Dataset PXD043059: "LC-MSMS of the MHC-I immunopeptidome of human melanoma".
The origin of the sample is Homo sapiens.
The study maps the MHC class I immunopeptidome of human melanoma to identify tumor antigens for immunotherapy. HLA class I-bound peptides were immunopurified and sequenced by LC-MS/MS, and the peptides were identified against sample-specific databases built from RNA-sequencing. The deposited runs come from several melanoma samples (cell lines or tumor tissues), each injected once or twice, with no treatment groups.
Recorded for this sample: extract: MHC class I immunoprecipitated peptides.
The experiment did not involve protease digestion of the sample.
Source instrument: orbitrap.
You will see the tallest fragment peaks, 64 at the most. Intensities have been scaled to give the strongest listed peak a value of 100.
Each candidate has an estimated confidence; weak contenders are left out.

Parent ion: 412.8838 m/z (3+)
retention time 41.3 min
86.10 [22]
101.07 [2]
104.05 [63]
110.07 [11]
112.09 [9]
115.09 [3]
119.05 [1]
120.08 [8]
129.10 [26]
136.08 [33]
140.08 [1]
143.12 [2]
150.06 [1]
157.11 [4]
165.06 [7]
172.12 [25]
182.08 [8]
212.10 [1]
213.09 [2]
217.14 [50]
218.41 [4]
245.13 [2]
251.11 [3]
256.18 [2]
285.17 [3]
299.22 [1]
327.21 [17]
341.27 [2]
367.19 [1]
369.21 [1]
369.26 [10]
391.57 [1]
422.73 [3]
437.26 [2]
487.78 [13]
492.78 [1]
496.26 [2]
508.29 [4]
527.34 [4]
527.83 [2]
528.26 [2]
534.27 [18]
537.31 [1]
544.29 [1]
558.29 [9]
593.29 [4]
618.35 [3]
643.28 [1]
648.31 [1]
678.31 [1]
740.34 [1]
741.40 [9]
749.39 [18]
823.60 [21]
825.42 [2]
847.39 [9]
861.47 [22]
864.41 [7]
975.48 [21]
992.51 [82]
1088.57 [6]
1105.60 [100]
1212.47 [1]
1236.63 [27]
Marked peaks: y1 +M 150.06; y2 +T 251.11; y4 +WR 593.29; y5 +R 749.39; y6 +D 864.41; y7 +K 992.51; y8 +L 1105.60; b2 +ML 245.13; b8^2 544.29; y6-17 847.39; y7-17 975.48; y8-17 1088.57; a2 217.14; prec 1236.63; Imm-L/I 86.10; Imm-M 104.05; Imm-R-17 112.09
Candidate: MLKDRWRTM - low; else MIKDRWRTM - low
I/L variants: identical fragment masses.
Precursor neutral mass: 1235.630 Da